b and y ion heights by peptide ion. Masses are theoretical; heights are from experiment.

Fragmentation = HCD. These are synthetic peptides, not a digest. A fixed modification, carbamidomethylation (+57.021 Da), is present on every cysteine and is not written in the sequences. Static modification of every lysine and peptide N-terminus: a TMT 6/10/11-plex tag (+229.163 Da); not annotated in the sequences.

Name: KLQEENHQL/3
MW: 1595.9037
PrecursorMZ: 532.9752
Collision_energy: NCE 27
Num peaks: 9
260.160 178 y2
397.219 54 y3
414.789 18 b3++
479.310 54 b4++
511.262 36 y4
543.832 161 b5++
600.853 410 b6++
669.383 999 b7++
1200.699 18 b6

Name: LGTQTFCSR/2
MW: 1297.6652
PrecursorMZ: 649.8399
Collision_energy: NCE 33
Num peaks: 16
175.119 529 y1
262.151 150 y2
343.254 559 b1
400.276 190 b2
422.182 80 y3
501.323 170 b3
569.250 110 y4
629.382 370 b4
670.298 130 y5
730.430 559 b5
798.356 140 y6
877.498 430 b6
899.404 150 y7
956.425 999 y8
1037.529 230 b7
1124.561 210 b8

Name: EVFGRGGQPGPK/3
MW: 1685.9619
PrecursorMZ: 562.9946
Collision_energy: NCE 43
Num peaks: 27
237.168 270 y2++
265.679 70 y3++
314.205 160 y4++
359.213 999 b1
376.276 519 y1
409.740 100 b5++
438.250 30 b6++
458.281 639 b2
466.761 80 b7++
473.328 749 y2
513.306 10 y8++
530.350 629 y3
530.790 100 b8++
541.817 30 y9++
579.317 30 b9++
605.350 280 b3
607.828 60 b10++
615.351 50 y10++
627.403 819 y4
662.371 190 b4
664.885 90 y11++
812.483 20 y6
818.472 10 b5
869.504 50 y7
932.515 80 b7
1060.574 40 b8
1157.626 20 b9